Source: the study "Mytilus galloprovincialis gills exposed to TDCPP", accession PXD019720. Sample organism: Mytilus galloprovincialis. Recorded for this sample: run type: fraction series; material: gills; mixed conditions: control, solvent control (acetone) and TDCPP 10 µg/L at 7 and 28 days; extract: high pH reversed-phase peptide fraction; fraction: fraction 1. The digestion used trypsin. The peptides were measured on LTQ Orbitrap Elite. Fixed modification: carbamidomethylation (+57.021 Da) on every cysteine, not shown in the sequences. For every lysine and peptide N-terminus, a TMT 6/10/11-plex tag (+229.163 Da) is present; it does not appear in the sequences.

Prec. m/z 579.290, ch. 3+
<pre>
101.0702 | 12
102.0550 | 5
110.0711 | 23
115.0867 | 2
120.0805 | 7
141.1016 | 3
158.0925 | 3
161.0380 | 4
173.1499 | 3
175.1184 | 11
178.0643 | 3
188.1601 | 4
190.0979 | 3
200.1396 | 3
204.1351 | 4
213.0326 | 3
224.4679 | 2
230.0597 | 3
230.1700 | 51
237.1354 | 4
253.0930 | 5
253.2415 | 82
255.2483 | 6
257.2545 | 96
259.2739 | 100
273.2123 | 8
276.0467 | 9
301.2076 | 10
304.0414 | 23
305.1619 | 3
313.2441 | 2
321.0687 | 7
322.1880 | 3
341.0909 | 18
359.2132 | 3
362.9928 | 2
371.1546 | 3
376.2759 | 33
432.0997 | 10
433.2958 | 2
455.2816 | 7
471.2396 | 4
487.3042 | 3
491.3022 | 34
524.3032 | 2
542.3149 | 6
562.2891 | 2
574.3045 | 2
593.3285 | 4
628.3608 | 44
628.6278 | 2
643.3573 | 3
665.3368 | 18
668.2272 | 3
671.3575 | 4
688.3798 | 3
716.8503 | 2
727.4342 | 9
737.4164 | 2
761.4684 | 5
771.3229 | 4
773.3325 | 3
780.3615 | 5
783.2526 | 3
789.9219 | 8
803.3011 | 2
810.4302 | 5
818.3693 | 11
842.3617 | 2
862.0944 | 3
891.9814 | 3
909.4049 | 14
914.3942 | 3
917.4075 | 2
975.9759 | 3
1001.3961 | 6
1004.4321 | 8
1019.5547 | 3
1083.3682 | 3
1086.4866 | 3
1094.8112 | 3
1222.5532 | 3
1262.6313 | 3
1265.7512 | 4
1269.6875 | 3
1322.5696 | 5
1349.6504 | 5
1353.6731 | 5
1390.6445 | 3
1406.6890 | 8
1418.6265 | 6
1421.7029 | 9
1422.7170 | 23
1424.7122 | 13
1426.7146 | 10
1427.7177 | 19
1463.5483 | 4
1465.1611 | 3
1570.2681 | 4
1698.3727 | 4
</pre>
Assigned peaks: [(175.1184, "y1"), (322.1880, "y2"), (665.3368, "y5"), (780.3615, "y6"), (909.4049, "y7"), (301.2076, "b1"), (455.2816, "b3"), (542.3149, "b4"), (671.3575, "b5"), (158.0925, "y1-NH3"), (305.1619, "y2-NH3"), (1418.6265, "y12-NH3"), (524.3032, "b4-H2O"), (810.4302, "b6-NH3"), (273.2123, "a1"), (643.3573, "a5"), (101.0702, "immonium Q"), (102.0550, "immonium E"), (120.0805, "immonium F"), (230.1700, "intact tag")]
Top candidate: APGSEREDSQQFR
Match confidence: 0.90
Other candidates: -
PTMs: only the fixed ones; Formula: C69[13C]4H115N22[15N]O26; Share of listed intensity explained: 19%; Bond coverage: 9 of 12; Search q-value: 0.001; Observed mass: 1734.848 Da; Stretches of unproven order: P2-G3, S9-Q11